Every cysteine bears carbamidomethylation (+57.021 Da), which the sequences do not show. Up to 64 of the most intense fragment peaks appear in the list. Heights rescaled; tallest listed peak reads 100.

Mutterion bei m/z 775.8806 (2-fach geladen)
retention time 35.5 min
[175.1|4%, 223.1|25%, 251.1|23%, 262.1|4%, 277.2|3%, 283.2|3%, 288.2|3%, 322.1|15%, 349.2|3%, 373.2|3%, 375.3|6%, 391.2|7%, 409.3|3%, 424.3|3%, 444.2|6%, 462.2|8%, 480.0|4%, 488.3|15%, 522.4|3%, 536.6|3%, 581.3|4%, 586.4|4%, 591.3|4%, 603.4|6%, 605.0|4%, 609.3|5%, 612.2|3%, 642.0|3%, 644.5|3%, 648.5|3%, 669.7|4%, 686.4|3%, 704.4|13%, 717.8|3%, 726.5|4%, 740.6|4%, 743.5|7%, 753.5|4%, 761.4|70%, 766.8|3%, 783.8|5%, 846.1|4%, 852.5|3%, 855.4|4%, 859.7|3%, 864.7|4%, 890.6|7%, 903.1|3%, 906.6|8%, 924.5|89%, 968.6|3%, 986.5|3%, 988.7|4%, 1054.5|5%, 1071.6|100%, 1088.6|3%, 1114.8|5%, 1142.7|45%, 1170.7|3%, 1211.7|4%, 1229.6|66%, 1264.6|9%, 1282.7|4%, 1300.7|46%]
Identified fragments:
175.1: y1
223.1: a2
251.1: b2
262.1: y2
322.1: b3
375.3: y3
391.2: b4-H2O
409.3: b4
462.2: b5-H2O
488.3: y4
603.4: y5
609.3: b6-H2O
686.4: y6-H2O
704.4: y6
743.5: y7-H2O
761.4: y7
906.6: y8-H2O
924.5: y8
1054.5: y9-NH3
1071.6: y9
1142.7: y10
1211.7: y11-H2O
1229.6: y11
1282.7: y12-H2O
1300.7: y12
Candidates:
- SYASAFYGTDLLSR 99%
Theoretical neutral mass: 1549.7413 Da
Error: +3.5 ppm
Explained intensity: 80%
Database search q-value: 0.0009

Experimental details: Cell pellet bead-beaten in RIPA buffer; proteins separated on 3-8% Tris-acetate gel, silver-stained, sliced by size range, reduced, alkylated, trypsin-digested in gel; nanoLC-MS/MS on Orbitrap Fusion Lumos. The sample: run type: fraction series; organism: Candidatus Nanohaloarchaeum antarcticus with Halorubrum lacusprofundi (enrichment co-culture); material: cells (whole cell protein extract); extract: SDS-PAGE gel slice, in-gel trypsin digest; fraction: gel slice below 52 kDa. The digestion used trypsin. Instrument | Orbitrap Fusion Lumos. Low-resolution MS/MS; allow 0.5 m/z on fragment masses.